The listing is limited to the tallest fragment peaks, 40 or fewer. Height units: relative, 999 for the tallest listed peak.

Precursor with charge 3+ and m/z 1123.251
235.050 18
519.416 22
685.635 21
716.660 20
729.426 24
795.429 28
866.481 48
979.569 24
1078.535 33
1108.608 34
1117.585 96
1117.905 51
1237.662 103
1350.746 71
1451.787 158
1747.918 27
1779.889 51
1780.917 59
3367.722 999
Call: SVSEVTGRFDMIVTVSAHTLEELHNVVIER
Conf.: 0.90
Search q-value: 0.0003; Source protein: Putative transcriptional regulator, AsnC family (NVIE_029960, A0A060HP53); Residues: 94-123; Organism: Nitrososphaera viennensis; Neutral mass: 3366.731 Da
Peak identities:
235.050 18 ?
519.416 22 ?
685.635 21 ?
716.660 20 ?
729.426 24 y_6
795.429 28 ?
866.481 48 y_7
979.569 24 y_8
1078.535 33 b_10
1108.608 34 y_9
1117.585 96 parent-NH3+++
1117.905 51 ?
1237.662 103 y_10
1350.746 71 y_11
1451.787 158 y_12
1747.918 27 ?
1779.889 51 b_17
1780.917 59 ?
3367.722 999 parent

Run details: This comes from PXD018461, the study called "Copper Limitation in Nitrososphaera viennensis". Origin (species): Nitrososphaera viennensis EN76. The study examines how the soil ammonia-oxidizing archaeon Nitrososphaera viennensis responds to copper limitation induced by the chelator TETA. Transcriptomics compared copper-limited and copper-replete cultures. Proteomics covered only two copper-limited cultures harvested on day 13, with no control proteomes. Proteins were subjected to digestion with trypsin. MS used: Q Exactive Plus. Fragments with a clear isotope pattern were recalculated as singly charged ions.